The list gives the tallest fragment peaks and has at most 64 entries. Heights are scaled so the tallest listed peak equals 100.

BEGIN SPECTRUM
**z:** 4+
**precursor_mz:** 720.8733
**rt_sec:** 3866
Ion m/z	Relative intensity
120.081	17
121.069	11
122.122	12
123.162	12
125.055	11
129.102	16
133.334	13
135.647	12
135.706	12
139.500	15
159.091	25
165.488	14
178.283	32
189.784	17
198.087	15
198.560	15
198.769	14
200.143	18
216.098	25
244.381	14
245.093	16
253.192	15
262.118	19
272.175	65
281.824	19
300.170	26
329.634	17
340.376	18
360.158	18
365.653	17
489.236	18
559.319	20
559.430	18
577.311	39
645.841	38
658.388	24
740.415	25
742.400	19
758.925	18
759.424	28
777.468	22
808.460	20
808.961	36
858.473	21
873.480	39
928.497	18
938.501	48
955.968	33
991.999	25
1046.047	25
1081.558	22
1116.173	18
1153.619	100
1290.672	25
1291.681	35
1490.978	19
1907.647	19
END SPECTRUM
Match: WLFNASASQMEVLIHPQSVIHSMVR
Certainty: 90%
PTMs: none
Backbone bonds with an ion: 10 of 24
Source protein: 1-deoxy-D-xylulose 5-phosphate reductoisomerase (dxr, Q8X8Y1)
Precursor neutral mass: 2879.464 Da
Stretches of unproven order: W1-L2, F3-S6, S8-Q9, M10-E11, P16-Q17, S18-V19, I20-R25
Peak annotations:
742.400: y6+
928.497: y8+
1153.619: y10+
577.311: y10++
1290.672: y11+
645.841: y11++
758.925: y13++
808.460: y14++
938.501: y16++
1046.047: y18++
1081.558: y19++
300.170: b2+
272.175: a2+
360.158: internal MEV
120.081: imm F
159.091: imm W
759.424: y13++ 13C
808.961: y14++ 13C
1291.681: y11+ 13C

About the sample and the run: The sample is from Escherichia coli. The study develops a neural network (xiRT) to predict chromatographic retention times of crosslinked peptides and uses them to rescore crosslink identifications. Data come from a DSS-crosslinked E. coli lysate separated by SEC, SCX, hSAX and reversed-phase chromatography, and from a crosslinked Fanconi anaemia monoubiquitin ligase complex separated by SCX and reversed phase. The proteins underwent trypsin digestion. Run on Q Exactive.